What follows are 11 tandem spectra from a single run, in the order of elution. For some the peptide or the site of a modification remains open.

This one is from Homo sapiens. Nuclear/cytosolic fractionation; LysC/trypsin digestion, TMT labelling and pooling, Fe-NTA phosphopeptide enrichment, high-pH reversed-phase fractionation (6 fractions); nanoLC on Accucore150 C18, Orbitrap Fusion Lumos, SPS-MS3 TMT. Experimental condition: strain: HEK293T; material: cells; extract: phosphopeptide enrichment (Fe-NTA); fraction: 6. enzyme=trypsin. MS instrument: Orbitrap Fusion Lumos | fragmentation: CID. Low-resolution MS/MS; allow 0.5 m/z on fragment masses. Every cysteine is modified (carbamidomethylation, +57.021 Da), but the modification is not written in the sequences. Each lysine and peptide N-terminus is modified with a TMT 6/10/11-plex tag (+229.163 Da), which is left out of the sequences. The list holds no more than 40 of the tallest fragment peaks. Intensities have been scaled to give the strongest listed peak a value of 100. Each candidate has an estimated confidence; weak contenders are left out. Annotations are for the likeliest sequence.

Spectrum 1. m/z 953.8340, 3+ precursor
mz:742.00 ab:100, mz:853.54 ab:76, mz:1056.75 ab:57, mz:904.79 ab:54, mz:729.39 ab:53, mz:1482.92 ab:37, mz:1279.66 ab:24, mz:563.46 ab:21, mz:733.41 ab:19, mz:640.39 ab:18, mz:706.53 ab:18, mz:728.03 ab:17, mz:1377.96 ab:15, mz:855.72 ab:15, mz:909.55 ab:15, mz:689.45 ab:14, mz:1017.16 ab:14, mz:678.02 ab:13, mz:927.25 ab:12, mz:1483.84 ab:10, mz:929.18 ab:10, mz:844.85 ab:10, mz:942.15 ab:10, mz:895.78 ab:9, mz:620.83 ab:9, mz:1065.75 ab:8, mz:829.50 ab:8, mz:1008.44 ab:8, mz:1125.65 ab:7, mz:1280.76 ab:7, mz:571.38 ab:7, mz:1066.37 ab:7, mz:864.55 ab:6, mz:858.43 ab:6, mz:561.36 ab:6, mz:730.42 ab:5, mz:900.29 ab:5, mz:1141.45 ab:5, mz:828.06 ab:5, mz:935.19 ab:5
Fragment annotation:
m/z 561.36: y3 +GQK
m/z 729.39: y5 +PA
m/z 858.43: y6 +E
m/z 1056.75: y8 +PT
m/z 1377.96: y11 +PGS(+79.97)
m/z 689.45: y11^2+
m/z 829.50: b3 +NQK
m/z 571.38: b6^2+ +PSQ
m/z 620.83: b7^2+ +V
m/z 678.02: b8^2+ +N
m/z 706.53: b9^2+ +G
m/z 1482.92: b10 +A
m/z 742.00: b10^2+
m/z 1125.65: y9-98
m/z 563.46: y9-98^2+
m/z 1279.66: y11-98
m/z 640.39: y11-98^2+
m/z 909.55: b4-17
m/z 853.54: b13-98^2+
m/z 942.15: b14-18^2+
m/z 1017.16: b16-98^2+
m/z 1065.75: b17-98^2+
m/z 733.41: b10-18^2+ or b10-17^2+
m/z 730.42: y5 M+1
m/z 1483.84: b10 M+1
Shortlist: {"NQKPSQVNGAPGS(+79.97)PTEPAGQK": "99%"}

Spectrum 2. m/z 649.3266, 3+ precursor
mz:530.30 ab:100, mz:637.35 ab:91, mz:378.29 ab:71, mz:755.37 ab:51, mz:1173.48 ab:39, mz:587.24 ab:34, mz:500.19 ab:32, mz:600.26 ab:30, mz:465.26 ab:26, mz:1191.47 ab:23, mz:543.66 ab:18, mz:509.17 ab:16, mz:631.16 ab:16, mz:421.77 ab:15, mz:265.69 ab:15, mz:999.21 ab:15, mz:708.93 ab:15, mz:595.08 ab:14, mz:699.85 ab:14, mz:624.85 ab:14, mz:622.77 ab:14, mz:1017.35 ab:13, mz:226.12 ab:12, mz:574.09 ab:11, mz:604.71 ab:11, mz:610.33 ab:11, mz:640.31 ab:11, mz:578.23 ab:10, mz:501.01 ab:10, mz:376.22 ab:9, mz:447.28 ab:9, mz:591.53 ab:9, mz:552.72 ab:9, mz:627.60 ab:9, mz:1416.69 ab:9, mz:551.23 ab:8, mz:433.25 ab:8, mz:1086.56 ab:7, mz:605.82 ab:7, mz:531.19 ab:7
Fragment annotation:
m/z 376.22: y1 +K
m/z 433.25: y2 +G
m/z 530.30: y3 +P
m/z 265.69: y3^2+
m/z 755.37: y5 +PQ
m/z 378.29: y5^2+
m/z 421.77: y6^2+ +S
m/z 465.26: y7^2+ +S
m/z 1017.35: b7
m/z 509.17: b7^2+
m/z 552.72: b8^2+ +S
m/z 1191.47: b9 +S
m/z 1416.69: b11 +PQ
m/z 708.93: b11^2+
m/z 640.31: y4-18
m/z 500.19: b7-18^2+
m/z 1086.56: b8-18
m/z 543.66: b8-18^2+
m/z 1173.48: b9-18
m/z 699.85: b11-18^2+
m/z 587.24: a3
m/z 531.19: y3 M+1
Shortlist: {"AM(+15.99)S(+79.97)TTSISSPQPGK": "35%", "AM(+15.99)STT(+79.97)SISSPQPGK": "25%", "AM(+15.99)ST(+79.97)TSISSPQPGK": "20%", "AM(+15.99)STTS(+79.97)ISSPQPGK": "10%"}

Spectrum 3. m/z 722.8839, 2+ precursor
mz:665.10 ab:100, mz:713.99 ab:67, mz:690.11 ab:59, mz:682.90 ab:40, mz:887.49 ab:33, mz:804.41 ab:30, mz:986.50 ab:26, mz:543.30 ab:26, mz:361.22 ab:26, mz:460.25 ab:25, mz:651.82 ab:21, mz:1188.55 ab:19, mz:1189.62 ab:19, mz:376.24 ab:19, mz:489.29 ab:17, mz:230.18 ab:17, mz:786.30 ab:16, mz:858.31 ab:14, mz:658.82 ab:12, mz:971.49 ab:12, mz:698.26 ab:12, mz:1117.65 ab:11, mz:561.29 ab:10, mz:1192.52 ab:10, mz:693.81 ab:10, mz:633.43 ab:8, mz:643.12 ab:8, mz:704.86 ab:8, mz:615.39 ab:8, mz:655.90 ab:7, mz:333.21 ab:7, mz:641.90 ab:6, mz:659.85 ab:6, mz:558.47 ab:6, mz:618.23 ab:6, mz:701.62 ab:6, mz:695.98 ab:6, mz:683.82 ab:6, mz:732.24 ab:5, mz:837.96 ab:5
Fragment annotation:
m/z 376.24: y1 +K
m/z 489.29: y2 +L
m/z 361.22: b1 +M
m/z 460.25: b2 +V
m/z 561.29: b3 +T
m/z 618.23: b4 +G
m/z 732.24: b5 +N
m/z 558.47: y3-98
m/z 615.39: y4-98
m/z 786.30: y6-98
m/z 887.49: y7-98
m/z 986.50: y8-98
m/z 543.30: b3-18
m/z 858.31: b7-98
m/z 971.49: b8-98
m/z 333.21: a1
m/z 713.99: prec-18^2+
Shortlist: {"MVTGNGS(+79.97)LK": "95%"}

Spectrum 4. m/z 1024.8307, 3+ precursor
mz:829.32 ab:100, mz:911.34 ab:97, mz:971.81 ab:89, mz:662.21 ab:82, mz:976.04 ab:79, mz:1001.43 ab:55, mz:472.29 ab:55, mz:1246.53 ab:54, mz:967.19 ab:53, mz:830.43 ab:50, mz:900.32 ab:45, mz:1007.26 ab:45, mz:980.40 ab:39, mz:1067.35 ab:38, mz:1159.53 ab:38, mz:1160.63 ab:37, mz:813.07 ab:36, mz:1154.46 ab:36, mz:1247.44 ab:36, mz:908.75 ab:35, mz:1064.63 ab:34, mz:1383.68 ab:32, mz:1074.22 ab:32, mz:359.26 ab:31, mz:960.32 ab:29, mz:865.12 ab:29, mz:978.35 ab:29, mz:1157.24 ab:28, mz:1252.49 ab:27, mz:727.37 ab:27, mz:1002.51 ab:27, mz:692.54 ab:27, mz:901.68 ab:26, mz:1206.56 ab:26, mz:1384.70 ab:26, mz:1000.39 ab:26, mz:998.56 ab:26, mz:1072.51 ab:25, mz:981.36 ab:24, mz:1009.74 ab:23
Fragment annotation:
m/z 829.32: y8
m/z 900.32: y9 +A
m/z 1001.43: y10 +T
m/z 1072.51: y11 +A
m/z 1159.53: y12 +S
m/z 1246.53: y13 +S
m/z 1383.68: y14 +H
m/z 692.54: y14^2+
m/z 813.07: y16^2+ +IQ
m/z 911.34: y18^2+ +PV
m/z 1206.56: y24^2+
m/z 359.26: b1 +E
m/z 662.21: b4 +SSE
m/z 1252.49: b10
m/z 1154.46: b10-98
m/z 865.12: b15-98^2+
m/z 1157.24: y24-98^2+ or y23^2+
m/z 830.43: y8 M+1
m/z 1002.51: y10 M+1
m/z 1247.44: y13 M+1
m/z 1384.70: y14 M+1
Shortlist: {"ESSEPTGS(+79.97)PAPVIQHSSATAPSNGLSVR": "70%", "ESSEPT(+79.97)GSPAPVIQHSSATAPSNGLSVR": "15%", "ESS(+79.97)EPTGSPAPVIQHSSATAPSNGLSVR": "5%"}

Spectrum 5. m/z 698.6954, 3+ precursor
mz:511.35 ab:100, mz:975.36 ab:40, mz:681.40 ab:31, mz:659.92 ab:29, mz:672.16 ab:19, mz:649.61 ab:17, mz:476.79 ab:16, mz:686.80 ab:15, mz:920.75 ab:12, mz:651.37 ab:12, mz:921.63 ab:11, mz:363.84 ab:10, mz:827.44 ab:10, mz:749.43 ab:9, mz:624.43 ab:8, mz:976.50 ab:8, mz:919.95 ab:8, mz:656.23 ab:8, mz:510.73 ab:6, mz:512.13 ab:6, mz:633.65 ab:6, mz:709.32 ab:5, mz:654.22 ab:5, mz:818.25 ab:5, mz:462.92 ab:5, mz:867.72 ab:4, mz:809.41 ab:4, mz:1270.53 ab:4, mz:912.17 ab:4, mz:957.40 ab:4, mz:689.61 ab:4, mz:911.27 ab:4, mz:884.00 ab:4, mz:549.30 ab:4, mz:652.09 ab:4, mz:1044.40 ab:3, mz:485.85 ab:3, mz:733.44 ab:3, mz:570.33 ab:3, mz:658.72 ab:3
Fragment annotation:
m/z 549.30: y5
m/z 749.43: y7 +SL
m/z 975.36: y9 +PE
m/z 570.33: b4
m/z 363.84: b5^2+ +R
m/z 476.79: b7^2+ +PE
m/z 1044.40: y10-98
m/z 1270.53: y12-98
m/z 827.44: y16-98^2+
m/z 511.35: b8-98^2+
m/z 624.43: b10-98^2+
m/z 818.25: b14-98^2+
m/z 976.50: y9 M+1
Shortlist: {"LGGLRPES(+79.97)PESLTSVSR": "99%"}

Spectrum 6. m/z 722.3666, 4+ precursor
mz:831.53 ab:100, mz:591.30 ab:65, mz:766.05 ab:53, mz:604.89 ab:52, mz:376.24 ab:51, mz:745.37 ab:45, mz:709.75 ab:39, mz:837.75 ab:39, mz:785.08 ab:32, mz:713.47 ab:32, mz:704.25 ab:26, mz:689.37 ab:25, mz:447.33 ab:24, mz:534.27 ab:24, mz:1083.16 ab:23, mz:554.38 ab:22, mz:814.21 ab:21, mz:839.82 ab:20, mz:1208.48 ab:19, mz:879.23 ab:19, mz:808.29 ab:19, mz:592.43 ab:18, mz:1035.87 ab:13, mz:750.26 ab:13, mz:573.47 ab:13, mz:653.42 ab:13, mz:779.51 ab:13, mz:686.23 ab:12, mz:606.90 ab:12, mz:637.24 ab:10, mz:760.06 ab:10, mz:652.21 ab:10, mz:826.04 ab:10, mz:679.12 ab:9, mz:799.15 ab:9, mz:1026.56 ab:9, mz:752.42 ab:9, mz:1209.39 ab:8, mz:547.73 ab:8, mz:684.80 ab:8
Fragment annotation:
m/z 376.24: y1 +K
m/z 447.33: y2 +A
m/z 534.27: y3 +S
m/z 591.30: y4 +G
m/z 704.25: y5 +L
m/z 839.82: y14^2+
m/z 637.24: b3 +DYE
m/z 750.26: b4 +I
m/z 547.73: b7^2+ +ESQ
m/z 1208.48: b8 +N
m/z 604.89: b8^2+
m/z 653.42: b9^2+ +P
m/z 709.75: b10^2+ +L
m/z 745.37: b11^2+ +A
m/z 1035.87: b16^2+
m/z 1026.56: b16-18^2+
m/z 1083.16: b17-18^2+
m/z 879.23: b5 or b14-98^2+
m/z 592.43: y4 M+1
m/z 1209.39: b8 M+1
Shortlist: {"DYEIESQNPLAS(+79.97)PTNTLLGSAK": "70%", "DYEIESQNPLASPT(+79.97)NTLLGSAK": "10%", "DYEIESQNPLASPTNT(+79.97)LLGSAK": "10%"}

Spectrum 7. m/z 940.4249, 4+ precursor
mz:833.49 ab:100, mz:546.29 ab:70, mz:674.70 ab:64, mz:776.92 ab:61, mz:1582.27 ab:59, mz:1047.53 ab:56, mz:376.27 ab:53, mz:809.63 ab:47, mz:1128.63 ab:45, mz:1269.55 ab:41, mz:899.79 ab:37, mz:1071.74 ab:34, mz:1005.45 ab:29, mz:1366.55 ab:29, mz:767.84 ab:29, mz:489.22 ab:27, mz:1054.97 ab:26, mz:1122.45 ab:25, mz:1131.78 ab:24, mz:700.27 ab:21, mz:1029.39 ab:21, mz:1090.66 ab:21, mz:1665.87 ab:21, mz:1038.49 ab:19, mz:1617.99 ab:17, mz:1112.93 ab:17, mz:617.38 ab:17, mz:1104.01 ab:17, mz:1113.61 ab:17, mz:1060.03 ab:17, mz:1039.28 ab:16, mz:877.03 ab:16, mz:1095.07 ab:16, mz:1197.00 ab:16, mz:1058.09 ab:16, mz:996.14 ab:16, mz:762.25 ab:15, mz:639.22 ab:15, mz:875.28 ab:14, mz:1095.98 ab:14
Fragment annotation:
m/z 376.27: y1 +K
m/z 489.22: y2 +L
m/z 546.29: y3 +G
m/z 617.38: y4 +A
m/z 674.70: y5 +G
m/z 875.28: y14^2+
m/z 1047.53: y17^2+ +SQE
m/z 1104.01: y18^2+ +I
m/z 1197.00: y19^2+ +W
m/z 1366.55: b11
m/z 776.92: b12^2+ +W
m/z 1665.87: b13 +I
m/z 833.49: b13^2+
m/z 877.03: b14^2+ +S
m/z 1005.45: b16^2+ +QE
m/z 1122.45: b18^2+ +SF
m/z 1038.49: y17-18^2+
m/z 1054.97: y18-98^2+
m/z 1095.07: y18-18^2+
m/z 1113.61: b18-18^2+
Shortlist: {"WAYNNSDGGTAWISQESFDVDETDS(+79.97)GAGLK": "45%", "WAYNNSDGGTAWISQESFDVDET(+79.97)DSGAGLK": "25%", "WAYNNSDGGTAWISQES(+79.97)FDVDETDSGAGLK": "20%"}

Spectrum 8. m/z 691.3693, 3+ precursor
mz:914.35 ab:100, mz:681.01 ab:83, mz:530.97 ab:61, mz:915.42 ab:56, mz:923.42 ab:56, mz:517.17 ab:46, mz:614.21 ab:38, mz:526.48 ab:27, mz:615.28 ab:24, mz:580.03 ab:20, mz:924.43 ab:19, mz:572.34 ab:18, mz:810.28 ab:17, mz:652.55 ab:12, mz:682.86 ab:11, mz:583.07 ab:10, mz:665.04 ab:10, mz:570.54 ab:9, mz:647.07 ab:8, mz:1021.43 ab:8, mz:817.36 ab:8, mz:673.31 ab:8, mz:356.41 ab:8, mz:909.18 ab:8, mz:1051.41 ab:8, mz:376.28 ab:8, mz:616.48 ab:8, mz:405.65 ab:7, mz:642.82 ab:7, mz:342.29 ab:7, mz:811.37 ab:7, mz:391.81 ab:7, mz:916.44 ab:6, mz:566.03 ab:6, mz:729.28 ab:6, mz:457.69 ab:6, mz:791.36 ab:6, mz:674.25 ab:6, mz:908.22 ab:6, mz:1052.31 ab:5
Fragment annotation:
m/z 615.28: y5
m/z 817.36: y7 +SD
m/z 914.35: y8 +P
m/z 457.69: y8^2+
m/z 1051.41: y9 +H
m/z 526.48: y9^2+
m/z 583.07: y10^2+ +L
m/z 681.01: y12^2+ +PV
m/z 908.22: b6
m/z 1021.43: b7 +L
m/z 580.03: b8^2+ +H
m/z 729.28: b11^2+ +PSD
m/z 614.21: b4-98
m/z 810.28: b6-98
m/z 923.42: b7-98
m/z 530.97: b8-98^2+
m/z 517.17: a3
m/z 811.37: b6-98 M+1
m/z 915.42: y8 M+1
m/z 924.43: b7-98 M+1
m/z 1052.31: y9 M+1
Shortlist: {"DSLS(+79.97)PVLHPSDLILTR": "70%", "DS(+79.97)LSPVLHPSDLILTR": "20%"}

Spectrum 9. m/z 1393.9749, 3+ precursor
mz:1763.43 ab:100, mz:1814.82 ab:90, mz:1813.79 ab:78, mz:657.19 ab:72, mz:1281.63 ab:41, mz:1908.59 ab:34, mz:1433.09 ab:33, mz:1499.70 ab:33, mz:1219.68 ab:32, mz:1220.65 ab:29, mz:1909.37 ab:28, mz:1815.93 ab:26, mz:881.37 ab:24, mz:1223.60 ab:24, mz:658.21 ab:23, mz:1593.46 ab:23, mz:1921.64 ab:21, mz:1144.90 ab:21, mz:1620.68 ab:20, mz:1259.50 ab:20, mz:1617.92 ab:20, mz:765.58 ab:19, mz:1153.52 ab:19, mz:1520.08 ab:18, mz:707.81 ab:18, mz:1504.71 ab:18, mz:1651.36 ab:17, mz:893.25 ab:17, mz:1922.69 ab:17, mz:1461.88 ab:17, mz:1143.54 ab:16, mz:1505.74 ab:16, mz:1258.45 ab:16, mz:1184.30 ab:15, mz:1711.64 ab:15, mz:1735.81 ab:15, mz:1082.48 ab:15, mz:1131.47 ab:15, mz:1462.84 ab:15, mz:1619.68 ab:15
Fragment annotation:
m/z 881.37: y6
m/z 1143.54: y8 +FD
m/z 1258.45: y9 +D
m/z 1504.71: y11 +MD
m/z 1619.68: y12 +D
m/z 707.81: b8^2+
m/z 765.58: b9^2+ +D
m/z 1223.60: b17^2+
m/z 1461.88: b21^2+
m/z 1219.68: b7-98
m/z 1220.65: b7-98 M+1
m/z 1505.74: y11 M+1
Shortlist: {"KLEFSSS(+79.97)PDSLSTINDWDDMDDFDTSETSK": "45%", "KLEFSS(+79.97)SPDSLSTINDWDDMDDFDTSETSK": "15%", "KLEFS(+79.97)SSPDSLSTINDWDDMDDFDTSETSK": "15%"}

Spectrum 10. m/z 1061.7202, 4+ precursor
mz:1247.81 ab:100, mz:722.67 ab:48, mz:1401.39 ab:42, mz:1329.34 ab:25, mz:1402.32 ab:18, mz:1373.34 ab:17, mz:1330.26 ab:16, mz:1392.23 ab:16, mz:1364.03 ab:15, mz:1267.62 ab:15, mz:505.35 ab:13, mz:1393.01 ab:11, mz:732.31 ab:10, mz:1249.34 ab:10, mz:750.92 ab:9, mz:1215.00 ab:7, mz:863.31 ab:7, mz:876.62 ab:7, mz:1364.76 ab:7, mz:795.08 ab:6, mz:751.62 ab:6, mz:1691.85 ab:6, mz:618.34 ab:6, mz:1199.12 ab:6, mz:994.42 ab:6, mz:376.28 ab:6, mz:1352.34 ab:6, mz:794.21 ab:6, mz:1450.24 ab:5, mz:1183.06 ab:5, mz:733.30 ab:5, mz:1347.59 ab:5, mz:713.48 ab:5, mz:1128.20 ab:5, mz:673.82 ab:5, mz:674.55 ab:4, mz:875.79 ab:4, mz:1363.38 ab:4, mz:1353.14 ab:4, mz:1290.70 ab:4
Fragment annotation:
m/z 376.28: y1 +K
m/z 505.35: y2 +E
m/z 618.34: y3 +L
m/z 732.31: y4 +N
m/z 863.31: y5 +M
m/z 994.42: y6 +M
m/z 1249.34: y9 +PSA
m/z 673.82: y10^2+ +P
m/z 722.67: y11^2+ +P
m/z 750.92: y12^2+ +G
m/z 794.21: y13^2+ +S
m/z 875.79: y14^2+ +Y
m/z 1183.06: b16^2+
m/z 1247.81: b17^2+ +E
m/z 1329.34: b18^2+ +Y
m/z 1401.39: b20^2+ +SG
m/z 1363.38: b19-18^2+
m/z 1392.23: b20-18^2+
m/z 733.30: y4 M+1
Shortlist: {"FYPDTSFQEDEDY(+79.97)RDFEYSGPPPSAMMNLEK": "30%", "FY(+79.97)PDTSFQEDEDYRDFEYSGPPPSAMMNLEK": "25%", "FYPDTS(+79.97)FQEDEDYRDFEYSGPPPSAMMNLEK": "25%", "FYPDT(+79.97)SFQEDEDYRDFEYSGPPPSAMMNLEK": "15%"}

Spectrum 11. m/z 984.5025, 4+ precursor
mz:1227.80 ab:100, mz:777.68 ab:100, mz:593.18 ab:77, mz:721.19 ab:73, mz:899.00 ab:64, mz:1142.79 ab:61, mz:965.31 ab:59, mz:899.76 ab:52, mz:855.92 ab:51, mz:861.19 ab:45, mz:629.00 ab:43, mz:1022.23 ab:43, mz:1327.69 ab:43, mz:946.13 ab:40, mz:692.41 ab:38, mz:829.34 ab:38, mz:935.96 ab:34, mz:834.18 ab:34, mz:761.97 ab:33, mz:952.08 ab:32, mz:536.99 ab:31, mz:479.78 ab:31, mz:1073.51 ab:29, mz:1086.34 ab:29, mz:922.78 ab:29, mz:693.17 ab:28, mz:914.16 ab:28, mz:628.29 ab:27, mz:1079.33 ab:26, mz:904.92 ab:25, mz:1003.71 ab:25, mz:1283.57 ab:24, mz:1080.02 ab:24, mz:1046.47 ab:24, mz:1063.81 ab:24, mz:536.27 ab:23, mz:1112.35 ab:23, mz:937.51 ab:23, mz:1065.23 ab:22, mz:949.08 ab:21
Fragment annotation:
m/z 829.34: y7
m/z 1073.51: y9 +ED
m/z 904.92: y15^2+
m/z 479.78: b4^2+
m/z 536.27: b5^2+ +L
m/z 628.29: b7^2+ +IA
m/z 692.41: b8^2+ +Q
m/z 721.19: b9^2+ +G
m/z 834.18: b11^2+ +LL
m/z 1063.81: b15^2+
m/z 1112.35: b25^3+
m/z 855.92: y15-98^2+
m/z 1086.34: y19-98^2+
m/z 777.68: b10^2+ or y14-98^2+
m/z 1003.71: b23-98^3+ or y27-98^3+
m/z 1046.47: b24-98^3+ or y28-98^3+
m/z 1079.33: y28^3+ or b24^3+
Shortlist: {"IKEELIAQGLLESEDRPAEDS(+79.97)EDEVLAELR": "95%"}